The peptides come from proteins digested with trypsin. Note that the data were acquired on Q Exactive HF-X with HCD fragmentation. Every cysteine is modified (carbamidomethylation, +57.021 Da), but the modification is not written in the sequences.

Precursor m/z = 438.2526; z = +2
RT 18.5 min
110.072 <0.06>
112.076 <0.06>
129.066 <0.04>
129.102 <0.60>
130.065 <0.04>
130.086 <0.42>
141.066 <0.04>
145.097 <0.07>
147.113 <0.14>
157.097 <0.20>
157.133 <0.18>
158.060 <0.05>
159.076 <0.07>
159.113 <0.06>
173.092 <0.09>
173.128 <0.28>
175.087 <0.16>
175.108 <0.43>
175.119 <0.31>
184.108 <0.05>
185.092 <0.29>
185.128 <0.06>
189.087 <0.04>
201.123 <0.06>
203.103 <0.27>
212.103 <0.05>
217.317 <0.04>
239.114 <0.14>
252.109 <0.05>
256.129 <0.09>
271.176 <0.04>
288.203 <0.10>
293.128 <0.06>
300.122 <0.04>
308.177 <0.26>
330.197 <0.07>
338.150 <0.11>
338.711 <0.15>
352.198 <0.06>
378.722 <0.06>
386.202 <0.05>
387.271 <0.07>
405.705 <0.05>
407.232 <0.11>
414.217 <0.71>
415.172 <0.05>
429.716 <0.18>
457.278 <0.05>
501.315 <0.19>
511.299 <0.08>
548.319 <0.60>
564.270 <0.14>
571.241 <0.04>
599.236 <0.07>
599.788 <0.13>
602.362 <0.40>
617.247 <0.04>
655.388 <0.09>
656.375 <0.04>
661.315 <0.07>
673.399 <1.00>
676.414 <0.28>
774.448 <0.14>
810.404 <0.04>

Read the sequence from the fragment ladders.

A neutral mass of 874.491 Da follows from the precursor at m/z 438.2526 with charge 2+.

y fragments, read from the C-terminus, starting with one water and one proton (19.018):
y1 175.119: +156.101 = R
y2 288.203: +113.084 = L/I
y3 387.271: +99.068 = V
y4 501.315: +114.044 = N
y5 602.362: +101.047 = T
y6 673.399: +71.037 = A
y7 774.448: +101.049 = T
From: last y ion; to: whole peptide (MH+); difference: 101.05 = T

The match is the peptide TTATNVIR. Its calculated mass is 874.487 Da. These steps cannot tell L from I.

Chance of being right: 0.99
Assigned peaks: 175.12 is y1+, 288.20 is y2+, 387.27 is y3+, 501.32 is y4+, 602.36 is y5+, 673.40 is y6+, 774.45 is y7+, 203.10 is b2+, 271.18 is y2-NH3+, 655.39 is y6-H2O+, 656.38 is y6-NH3+, 378.72 is y7-H2O++, 185.09 is b2-H2O+, 256.13 is b3-H2O+, 175.11 is a2+, 386.20 is int. ATNV